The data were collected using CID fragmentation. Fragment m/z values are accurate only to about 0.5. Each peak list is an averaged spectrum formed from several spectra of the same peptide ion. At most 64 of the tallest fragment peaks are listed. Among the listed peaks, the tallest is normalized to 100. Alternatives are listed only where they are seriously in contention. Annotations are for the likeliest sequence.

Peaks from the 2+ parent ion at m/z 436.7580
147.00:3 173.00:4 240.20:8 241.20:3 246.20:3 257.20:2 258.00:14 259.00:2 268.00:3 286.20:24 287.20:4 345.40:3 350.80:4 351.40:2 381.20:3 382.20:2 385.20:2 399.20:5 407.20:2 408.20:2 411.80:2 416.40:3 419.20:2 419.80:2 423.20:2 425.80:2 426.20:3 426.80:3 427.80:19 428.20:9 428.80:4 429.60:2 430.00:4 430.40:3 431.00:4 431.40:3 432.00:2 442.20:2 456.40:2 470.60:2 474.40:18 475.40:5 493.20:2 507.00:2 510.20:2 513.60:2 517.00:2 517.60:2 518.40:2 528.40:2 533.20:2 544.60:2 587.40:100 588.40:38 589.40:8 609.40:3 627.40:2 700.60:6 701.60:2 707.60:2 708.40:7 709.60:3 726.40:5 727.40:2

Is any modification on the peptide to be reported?
None to report.

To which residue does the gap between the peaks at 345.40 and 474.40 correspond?
The interval measures 129.00 and matches glutamate (E), residue mass 129.04.

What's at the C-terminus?
Lysine, symbol K.

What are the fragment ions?
587.40 [y5]; 588.40 [y5 isotope]; 286.20 [b3]; 427.80 [parent-H2O++]; 474.40 [y4]; 708.40 [b7-H2O]; 399.20 [b4]; 726.40 [b7]; 475.40 [y4 isotope]; 350.80 [y6++]; 173.00 [b2]; 381.20 [b4-H2O]; 246.20 [y2]; 709.60 [b7-H2O isotope]; 345.40 [y3]; 609.40 [b6-H2O]; 627.40 [b6]; 727.40 [b7 isotope]

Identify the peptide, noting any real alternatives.
* DGILEVVK, 99%

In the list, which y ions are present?
y2, y3, y4, y5 and y6.

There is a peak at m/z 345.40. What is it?
That peak, m/z 345.40, is y3: the last 3 residues (VVK), charge 1+.

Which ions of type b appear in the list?
b2, b3, b4, b6 and b7.